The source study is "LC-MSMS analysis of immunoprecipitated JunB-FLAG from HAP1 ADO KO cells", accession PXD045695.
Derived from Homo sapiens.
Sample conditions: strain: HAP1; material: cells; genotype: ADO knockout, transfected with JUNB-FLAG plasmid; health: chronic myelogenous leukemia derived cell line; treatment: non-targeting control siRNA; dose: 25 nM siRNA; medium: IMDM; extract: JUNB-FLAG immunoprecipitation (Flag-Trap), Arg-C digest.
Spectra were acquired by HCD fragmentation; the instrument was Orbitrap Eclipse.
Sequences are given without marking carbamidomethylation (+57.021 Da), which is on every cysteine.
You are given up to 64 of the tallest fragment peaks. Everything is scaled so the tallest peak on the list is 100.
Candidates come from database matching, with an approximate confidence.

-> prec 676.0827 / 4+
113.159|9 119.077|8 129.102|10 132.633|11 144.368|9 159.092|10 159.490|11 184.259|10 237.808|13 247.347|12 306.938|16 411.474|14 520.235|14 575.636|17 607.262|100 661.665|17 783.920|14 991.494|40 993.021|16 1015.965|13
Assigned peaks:
y4	520.24
y5	607.26
b12^2+	783.92
b15^2+	991.49
immonium W	159.09
Top hit: YYKVNLKRPCPFWNDISQCGR [60%]
Observed mass: 2700.302 Da